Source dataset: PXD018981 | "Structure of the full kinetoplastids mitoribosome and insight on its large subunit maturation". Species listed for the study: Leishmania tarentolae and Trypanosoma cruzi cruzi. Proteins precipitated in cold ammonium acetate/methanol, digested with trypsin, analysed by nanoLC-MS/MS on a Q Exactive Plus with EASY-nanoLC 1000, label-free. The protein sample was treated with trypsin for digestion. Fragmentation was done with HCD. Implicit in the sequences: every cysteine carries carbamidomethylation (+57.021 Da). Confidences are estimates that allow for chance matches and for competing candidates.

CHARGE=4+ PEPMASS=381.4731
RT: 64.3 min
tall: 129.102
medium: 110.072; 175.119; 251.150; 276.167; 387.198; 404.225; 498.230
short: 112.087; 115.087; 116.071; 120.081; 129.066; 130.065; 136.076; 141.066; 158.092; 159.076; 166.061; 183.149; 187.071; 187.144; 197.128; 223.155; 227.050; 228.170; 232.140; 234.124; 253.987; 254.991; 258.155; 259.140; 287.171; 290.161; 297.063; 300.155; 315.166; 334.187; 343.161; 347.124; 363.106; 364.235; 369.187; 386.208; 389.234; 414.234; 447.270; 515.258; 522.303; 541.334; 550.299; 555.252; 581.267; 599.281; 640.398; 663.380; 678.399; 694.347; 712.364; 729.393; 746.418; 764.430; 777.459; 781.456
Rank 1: VKGELLHLTQQTR (0.98)
Modifications: none | Theoretical neutral mass: 1521.8627 Da | Cleavages seen: 7 of 12 | From protein: Uncharacterized protein (LtaPh_1912651, A0A640KEC3) | Taxon: Leishmania tarentolae | Order not shown by the fragments: V1-K2, G3-E4, L8-Q10
Labelled peaks: immonium H = 110.07; immonium R-NH3 = 112.09; y1-NH3 = 158.09; int GE-CO = 159.08; y1 = 175.12; int GE = 187.07; int LH-CO = 223.16; b2 = 228.17; int LH = 251.15; y2-H2O = 258.16; y2-NH3 = 259.14; y2 = 276.17; int GEL = 300.16; int KGE = 315.17; int LLH = 364.24; y3-NH3 = 387.20; b7^2 = 389.23; y3 = 404.23; b4 = 414.23; y4-NH3 = 515.26; b6 = 640.40; y6-NH3 = 729.39; y6 = 746.42; b7 = 777.46